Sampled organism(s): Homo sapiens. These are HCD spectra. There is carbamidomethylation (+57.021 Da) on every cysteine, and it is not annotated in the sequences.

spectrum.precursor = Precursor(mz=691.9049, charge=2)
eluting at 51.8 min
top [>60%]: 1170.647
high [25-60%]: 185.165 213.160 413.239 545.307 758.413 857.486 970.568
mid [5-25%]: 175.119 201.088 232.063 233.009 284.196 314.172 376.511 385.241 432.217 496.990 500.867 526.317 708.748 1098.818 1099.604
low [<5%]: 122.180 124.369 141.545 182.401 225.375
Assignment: VIAELVNVLQER, probability 0.99
Molecular formula: C61H107N17O19
Precursor mass error: +1.7 ppm
Matched intensity: 87%
Bond coverage: 8 of 11
Protein match: General transcription factor IIH subunit 5 (GTF2H5, Q6ZYL4)
Peak identities:
175.119,y1
432.217,y3
545.307,y4
758.413,y6
857.486,y7
970.568,y8
1099.604,y9
1170.647,y10
213.160,b2
284.196,b3
413.239,b4
526.317,b5
185.165,a2
201.088,int AE
314.172,int IAE